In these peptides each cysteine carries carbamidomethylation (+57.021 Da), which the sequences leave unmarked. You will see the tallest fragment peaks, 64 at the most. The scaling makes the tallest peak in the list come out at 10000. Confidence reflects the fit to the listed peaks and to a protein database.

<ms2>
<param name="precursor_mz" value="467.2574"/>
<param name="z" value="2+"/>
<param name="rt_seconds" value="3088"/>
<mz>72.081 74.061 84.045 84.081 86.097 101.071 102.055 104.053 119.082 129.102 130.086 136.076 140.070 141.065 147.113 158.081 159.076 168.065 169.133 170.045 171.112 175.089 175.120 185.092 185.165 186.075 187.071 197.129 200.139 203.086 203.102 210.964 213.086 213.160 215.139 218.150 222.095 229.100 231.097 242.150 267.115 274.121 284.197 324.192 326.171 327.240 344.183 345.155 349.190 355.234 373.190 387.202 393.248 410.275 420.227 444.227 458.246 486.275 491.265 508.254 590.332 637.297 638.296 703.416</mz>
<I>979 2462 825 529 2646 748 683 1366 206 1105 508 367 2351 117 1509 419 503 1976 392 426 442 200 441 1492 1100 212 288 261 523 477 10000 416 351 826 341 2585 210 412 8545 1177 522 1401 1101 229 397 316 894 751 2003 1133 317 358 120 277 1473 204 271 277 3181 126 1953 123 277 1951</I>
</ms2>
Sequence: TELVAAMAK, probability 99%
Chemical formula: C40H72N10O13S; Monoisotopic mass: 932.5001 Da; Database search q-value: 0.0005; Observed mass: 932.500 Da
Annotation: 72.081 [immonium V], 74.061 [a1], 84.045 [immonium E-H2O], 84.081 [immonium K-NH3], 86.097 [immonium L/I], 102.055 [immonium E], 104.053 [immonium M], 129.102 [y1-H2O], 130.086 [y1-NH3], 147.113 [y1], 171.112 [internal VA], 175.089 [internal AM-CO], 185.165 [internal LV-CO], 200.139 [y2-H2O], 203.086 [internal AM], 203.102 [a2], 213.086 [b2-H2O], 213.160 [internal LV], 218.150 [y2], 231.097 [b2], 242.150 [internal VAA], 274.121 [internal AAM], 284.197 [internal LVA], 326.171 [b3-H2O], 344.183 [b3], 349.190 [y3], 355.234 [internal LVAA], 373.190 [internal VAAM], 420.227 [y4], 491.265 [y5], 590.332 [y6], 703.416 [y7]

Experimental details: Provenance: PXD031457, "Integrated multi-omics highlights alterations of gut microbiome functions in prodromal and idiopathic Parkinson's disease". Conditions of this sample: organism: human gut metagenome; material: feces; clinical group: idiopathic REM sleep behaviour disorder. Proteins were digested with trypsin. MS used: Q Exactive HF.